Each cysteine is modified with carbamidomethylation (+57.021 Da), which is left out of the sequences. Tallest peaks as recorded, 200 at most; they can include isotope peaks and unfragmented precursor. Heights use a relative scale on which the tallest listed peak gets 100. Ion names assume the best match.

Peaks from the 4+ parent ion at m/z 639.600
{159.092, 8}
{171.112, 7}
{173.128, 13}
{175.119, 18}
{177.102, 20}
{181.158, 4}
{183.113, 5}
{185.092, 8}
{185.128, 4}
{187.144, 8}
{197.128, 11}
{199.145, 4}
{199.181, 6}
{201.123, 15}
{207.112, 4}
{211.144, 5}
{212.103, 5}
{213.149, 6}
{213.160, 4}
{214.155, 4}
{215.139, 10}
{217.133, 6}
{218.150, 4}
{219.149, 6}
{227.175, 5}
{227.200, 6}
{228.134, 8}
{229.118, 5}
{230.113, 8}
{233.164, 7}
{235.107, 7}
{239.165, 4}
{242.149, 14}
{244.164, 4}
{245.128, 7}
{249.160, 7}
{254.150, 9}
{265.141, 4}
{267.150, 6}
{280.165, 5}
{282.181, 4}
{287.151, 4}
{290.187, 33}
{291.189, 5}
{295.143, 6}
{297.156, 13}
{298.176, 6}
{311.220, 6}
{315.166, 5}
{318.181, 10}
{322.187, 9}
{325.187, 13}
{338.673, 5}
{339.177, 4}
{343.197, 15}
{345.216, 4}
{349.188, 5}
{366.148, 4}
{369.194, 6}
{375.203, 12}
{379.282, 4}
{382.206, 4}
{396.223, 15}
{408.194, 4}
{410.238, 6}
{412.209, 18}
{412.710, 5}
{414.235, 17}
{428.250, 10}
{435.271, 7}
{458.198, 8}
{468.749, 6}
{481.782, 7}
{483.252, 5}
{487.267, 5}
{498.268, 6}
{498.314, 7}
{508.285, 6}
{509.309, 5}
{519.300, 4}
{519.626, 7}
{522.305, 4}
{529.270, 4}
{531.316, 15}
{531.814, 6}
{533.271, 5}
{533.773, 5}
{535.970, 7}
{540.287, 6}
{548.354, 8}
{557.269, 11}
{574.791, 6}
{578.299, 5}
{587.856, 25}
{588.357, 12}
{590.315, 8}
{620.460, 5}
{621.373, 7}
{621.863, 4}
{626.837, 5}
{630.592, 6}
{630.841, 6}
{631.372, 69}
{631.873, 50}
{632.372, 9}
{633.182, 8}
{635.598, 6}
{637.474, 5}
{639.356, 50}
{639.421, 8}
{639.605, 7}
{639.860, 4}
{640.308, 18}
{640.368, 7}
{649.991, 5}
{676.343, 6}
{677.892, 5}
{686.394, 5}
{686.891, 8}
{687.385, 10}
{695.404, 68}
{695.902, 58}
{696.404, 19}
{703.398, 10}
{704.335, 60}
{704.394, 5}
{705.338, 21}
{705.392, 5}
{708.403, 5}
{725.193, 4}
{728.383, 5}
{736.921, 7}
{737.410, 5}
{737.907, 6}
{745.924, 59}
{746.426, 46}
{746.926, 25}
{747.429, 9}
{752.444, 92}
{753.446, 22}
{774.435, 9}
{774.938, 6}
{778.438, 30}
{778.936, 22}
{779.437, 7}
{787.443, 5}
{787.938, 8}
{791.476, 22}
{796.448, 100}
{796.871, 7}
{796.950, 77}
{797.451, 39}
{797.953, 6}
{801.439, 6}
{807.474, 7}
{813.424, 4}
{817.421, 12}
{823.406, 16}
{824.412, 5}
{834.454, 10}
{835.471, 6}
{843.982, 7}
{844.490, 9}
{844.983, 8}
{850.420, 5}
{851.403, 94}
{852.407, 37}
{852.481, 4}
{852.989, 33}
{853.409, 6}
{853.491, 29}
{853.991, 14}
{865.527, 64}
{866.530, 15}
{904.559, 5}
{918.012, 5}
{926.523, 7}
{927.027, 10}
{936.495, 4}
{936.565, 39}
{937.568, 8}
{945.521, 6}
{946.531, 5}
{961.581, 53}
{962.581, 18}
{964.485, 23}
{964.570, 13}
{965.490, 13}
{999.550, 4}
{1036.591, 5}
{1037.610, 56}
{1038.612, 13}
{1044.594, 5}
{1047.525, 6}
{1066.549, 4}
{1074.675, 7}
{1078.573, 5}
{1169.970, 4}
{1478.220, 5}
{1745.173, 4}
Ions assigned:
* 175.119 = y1 +R
* 481.782 = y7^2
* 531.316 = y8^2 +V
* 587.856 = y9^2 +I
* 631.372 = y10^2 +S
* 695.404 = y11^2 +Q
* 745.924 = y12^2 +T
* 796.448 = y13^2 +T
* 852.989 = y14^2 +L
* 926.523 = y15^2 +F
* 458.198 = b4
* 557.269 = b5 +V
* 704.335 = b6 +F
* 851.403 = b7 +F
* 964.485 = b8 +L
* 533.271 = b9^2 +T
* 945.521 = y7-NH3
* 1044.594 = y8-NH3
* 686.394 = y11-H2O^2
* 686.891 = y11-NH3^2
* 736.921 = y12-H2O^2
* 737.410 = y12-NH3^2
* 787.443 = y13-H2O^2
* 787.938 = y13-NH3^2
* 843.982 = y14-H2O^2
* 918.012 = y15-NH3^2
* 1047.525 = b9-H2O
* 574.791 = b10-H2O^2
* 529.270 = a5
* 676.343 = a6
* 823.406 = a7
* 936.495 = a8
* 428.250 = int. QSIV
* 531.814 = y8^2 iso1
* 533.773 = b9^2 iso1
* 588.357 = y9^2 iso1
* 631.873 = y10^2 iso1
* 632.372 = y10^2 iso2
* 695.902 = y11^2 iso1
* 696.404 = y11^2 iso2
* 705.338 = b6 iso1
* 737.907 = y12-NH3^2 iso1
* 746.426 = y12^2 iso1
* 746.926 = y12^2 iso2
* 747.429 = y12^2 iso3
* 796.950 = y13^2 iso1
* 797.451 = y13^2 iso2
* 797.953 = y13^2 iso3
* 824.412 = a7 iso1
* 852.407 = b7 iso1
* 853.409 = b7 iso2
* 853.491 = y14^2 iso1
* 853.991 = y14^2 iso2
* 927.027 = y15^2 iso1
* 946.531 = y7-NH3 iso1
* 965.490 = b8 iso1
Likeliest peptide: ADRDVFFLTTQSIVQLVQRYR
Assignment confidence: confident, 99%
Mods: none | Formula: C115H183N33O33 | Calculated mass: 2554.3656 Da | Bond coverage: 12 of 20 | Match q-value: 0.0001 | Source protein: Acetyl-CoA carboxylase, isoform A (Acc, A1Z784) | Protein's organism: Drosophila melanogaster | Precursor neutral mass: 2554.371 Da
Likely interfering peptide: AAVTAIGFILFR/2 at m/z 639.88, with b3 242.149, y2 322.187, b4 343.197, b5 414.235, y3 435.271, y4 548.354, y6 752.444, b9 844.490, y7 865.527, y8 936.565, y9 1037.610

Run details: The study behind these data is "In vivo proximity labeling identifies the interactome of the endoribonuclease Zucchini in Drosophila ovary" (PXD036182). Sample from Drosophila melanogaster. Recorded for this sample: material: ovary; genotype: transgenic Zucchini-TurboID; treatment: bait: Zucchini-TurboID; extract: streptavidin-enriched biotinylated peptides. Digestion: trypsin. Fragmentation by HCD; spectra measured on Orbitrap Eclipse.